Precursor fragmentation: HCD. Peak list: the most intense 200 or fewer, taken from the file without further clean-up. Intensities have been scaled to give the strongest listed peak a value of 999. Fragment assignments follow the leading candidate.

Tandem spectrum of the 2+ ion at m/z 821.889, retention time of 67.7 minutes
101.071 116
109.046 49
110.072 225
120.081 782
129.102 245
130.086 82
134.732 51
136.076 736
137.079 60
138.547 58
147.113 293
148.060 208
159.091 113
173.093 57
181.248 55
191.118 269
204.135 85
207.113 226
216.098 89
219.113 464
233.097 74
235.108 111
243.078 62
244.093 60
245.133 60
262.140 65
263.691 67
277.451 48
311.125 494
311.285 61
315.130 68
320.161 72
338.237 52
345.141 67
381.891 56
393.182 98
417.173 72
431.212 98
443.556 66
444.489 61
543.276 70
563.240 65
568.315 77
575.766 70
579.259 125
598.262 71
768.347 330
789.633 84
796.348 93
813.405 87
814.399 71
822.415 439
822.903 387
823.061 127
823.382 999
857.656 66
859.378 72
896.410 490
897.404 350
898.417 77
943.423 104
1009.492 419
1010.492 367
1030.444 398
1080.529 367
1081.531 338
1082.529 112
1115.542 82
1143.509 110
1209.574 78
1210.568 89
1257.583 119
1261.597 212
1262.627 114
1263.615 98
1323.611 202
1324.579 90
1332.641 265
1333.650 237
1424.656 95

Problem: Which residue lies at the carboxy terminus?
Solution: E = glutamate.

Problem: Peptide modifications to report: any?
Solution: No, there is none to report.

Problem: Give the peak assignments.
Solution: imm(Q) at 101.071, imm(F) at 120.081, imm(Y) at 136.076, imm(Y) iso1 at 137.079, y1 at 148.060, internal AT at 173.093, a2 at 191.118, internal AY-CO at 207.113, internal TN at 216.098, b2 at 219.113, internal AY at 235.108, internal NE at 244.093, y2 at 311.125, internal NEA at 315.130, b3 at 320.161, internal TNE at 345.141, b4-NH3 at 417.173, b5 at 563.240, y6 at 768.347, y7 at 896.410, y8 at 1009.492, y8 iso1 at 1010.492, y9 at 1080.529, y9 iso1 at 1081.531, y9 iso2 at 1082.529, b10-NH3 at 1115.542, y10 at 1209.574, y10 iso1 at 1210.568, b11 at 1261.597, y11 at 1323.611, b12 at 1332.641, b12 iso1 at 1333.650, y12 at 1424.656

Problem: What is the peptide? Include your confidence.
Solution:
1. FATNEAIQRTEAYE - high

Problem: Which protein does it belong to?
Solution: Protein transport protein Sec16A (SEC16A, O15027), residues 1774 to 1787.

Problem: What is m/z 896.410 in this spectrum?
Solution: Ion: y7. m/z: 896.410. Corresponds to the last 7 residues (QRTEAYE), charge 1+.

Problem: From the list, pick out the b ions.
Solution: b2, b3, b5, b11 and b12.

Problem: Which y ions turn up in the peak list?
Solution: y1, y2, y6, y7, y8, y9, y10, y11 and y12.